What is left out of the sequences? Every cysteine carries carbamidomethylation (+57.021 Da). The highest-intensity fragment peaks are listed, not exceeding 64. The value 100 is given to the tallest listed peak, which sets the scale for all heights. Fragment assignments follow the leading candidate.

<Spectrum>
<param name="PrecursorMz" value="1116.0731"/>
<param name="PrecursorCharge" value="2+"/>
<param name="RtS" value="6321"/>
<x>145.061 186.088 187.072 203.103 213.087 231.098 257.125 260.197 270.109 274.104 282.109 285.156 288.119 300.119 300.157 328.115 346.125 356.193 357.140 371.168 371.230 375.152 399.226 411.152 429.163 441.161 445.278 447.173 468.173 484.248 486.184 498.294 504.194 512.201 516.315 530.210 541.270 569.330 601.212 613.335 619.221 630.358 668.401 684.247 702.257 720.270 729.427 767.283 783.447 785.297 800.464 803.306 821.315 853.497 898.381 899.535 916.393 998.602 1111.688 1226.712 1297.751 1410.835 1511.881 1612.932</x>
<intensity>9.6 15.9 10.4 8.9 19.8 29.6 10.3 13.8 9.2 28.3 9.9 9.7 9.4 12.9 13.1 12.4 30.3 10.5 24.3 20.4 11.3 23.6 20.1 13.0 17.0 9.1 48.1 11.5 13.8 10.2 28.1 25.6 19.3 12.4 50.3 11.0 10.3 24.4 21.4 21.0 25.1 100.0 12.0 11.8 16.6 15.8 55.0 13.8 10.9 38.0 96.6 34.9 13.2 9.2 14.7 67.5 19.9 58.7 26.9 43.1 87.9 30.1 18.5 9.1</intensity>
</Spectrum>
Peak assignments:
260.197 y2
445.278 y4
516.315 y5
630.358 y6
729.427 y7
800.464 y8
899.535 y9
998.602 y10
1111.688 y11
1226.712 y12
1297.751 y13
1410.835 y14
1511.881 y15
1612.932 y16
145.061 b2
274.104 b3
375.152 b4
504.194 b5
619.221 b6
720.270 b7
821.315 b8
371.230 y3-NH3
613.335 y6-NH3
357.140 b4-H2O
486.184 b5-H2O
601.212 b6-H2O
702.257 b7-H2O
803.306 b8-H2O
916.393 b9-H2O
186.088 int(NA)
187.072 int(GE)
203.103 int(TT)
213.087 int(ET-H2O)
231.098 int(ET)
257.125 int(AGQ)
270.109 int(GET-H2O)
285.156 int(AVN)
288.119 int(GET)
300.157 int(IAD)
328.115 int(TED-H2O)
346.125 int(TED)
356.193 int(AVNA)
371.168 int(NAGQ)
399.226 int(ADIV)
447.173 int(TEDT)
Rank 1: SGETEDTTIADIVVAVNAGQIK (0.99)
Modified residues: none
Elemental formula: C94H159N25O37
Mass error: -0.5 ppm
Bond coverage: 18 of 21
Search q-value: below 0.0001
Order not shown by the fragments: S1-G2, G19-Q20, I21-K22

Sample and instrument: Organism: Moorella thermoacetica ATCC 39073. Recorded for this sample: strain: ATCC 39073. Enzyme used for proteolysis: trypsin. Spectra were acquired by HCD fragmentation; the instrument was Orbitrap Fusion Lumos.